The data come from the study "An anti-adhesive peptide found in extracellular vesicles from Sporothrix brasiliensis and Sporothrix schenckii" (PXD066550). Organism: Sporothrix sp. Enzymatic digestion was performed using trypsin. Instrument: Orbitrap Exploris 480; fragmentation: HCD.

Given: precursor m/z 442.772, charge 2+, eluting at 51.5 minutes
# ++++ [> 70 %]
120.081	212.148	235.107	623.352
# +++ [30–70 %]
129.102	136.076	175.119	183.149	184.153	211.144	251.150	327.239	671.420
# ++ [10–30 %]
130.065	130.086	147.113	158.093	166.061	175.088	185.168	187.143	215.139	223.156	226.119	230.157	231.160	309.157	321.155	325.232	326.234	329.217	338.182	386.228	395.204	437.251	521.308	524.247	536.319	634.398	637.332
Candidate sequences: {"IHILGGFK": "very high"}
Mods: none; Molecular formula: C43H69N11O9; Theoretical neutral mass: 883.5280 Da; Share of listed intensity explained: 22%; Cleavages seen: 4 of 7; Precursor neutral mass: 883.529 Da
What each peak is: imm F = 120.081; y1-H2O = 129.102; y1-NH3 = 130.086; y1 = 147.113; a2 = 223.156; b4-H2O++ = 230.157; b2 = 251.150; y7++ = 386.228; y5 = 521.308; y6 = 634.398